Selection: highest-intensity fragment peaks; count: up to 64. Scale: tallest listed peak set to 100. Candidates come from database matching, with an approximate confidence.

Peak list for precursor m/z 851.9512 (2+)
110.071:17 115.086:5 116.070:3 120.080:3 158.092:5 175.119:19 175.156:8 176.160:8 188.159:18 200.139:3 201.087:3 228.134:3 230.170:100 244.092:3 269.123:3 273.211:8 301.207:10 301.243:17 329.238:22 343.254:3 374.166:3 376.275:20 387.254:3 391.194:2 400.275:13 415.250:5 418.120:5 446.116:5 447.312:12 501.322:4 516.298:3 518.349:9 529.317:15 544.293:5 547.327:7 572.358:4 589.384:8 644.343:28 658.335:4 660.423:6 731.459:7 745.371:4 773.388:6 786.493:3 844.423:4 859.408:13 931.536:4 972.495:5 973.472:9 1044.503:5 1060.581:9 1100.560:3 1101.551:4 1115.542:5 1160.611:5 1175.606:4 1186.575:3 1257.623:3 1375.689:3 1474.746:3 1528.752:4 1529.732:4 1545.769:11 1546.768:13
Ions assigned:
  158.092 y1-NH3
  175.119 y1
  230.170 whole tag
  273.211 a1
  301.207 b1
  374.166 y3-NH3
  387.254 a2
  391.194 y3
  415.250 b2
  516.298 a3
  544.293 b3
  658.335 b4
  745.371 b5
  859.408 b6
  972.495 b7
  1100.560 b8
Likeliest peptide: (tmt)-ANENSNIQVLSER (confident)
Mods: a TMT 6/10/11-plex tag on the N-terminus
Precursor error: +1.7 ppm
Bond coverage: 10 of 12
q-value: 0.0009
From protein: Pre-mRNA 3'-end-processing factor FIP1 (FIP1L1, Q6UN15)
Position in protein: 332-344
Order not shown by the fragments: V9-L10, S11-E12

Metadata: The material is from Homo sapiens. The sample: strain: KKU-100; material: biliary tract cancer cells; extract: whole proteome. Peptides were generated by digestion with trypsin. Acquired on Q Exactive.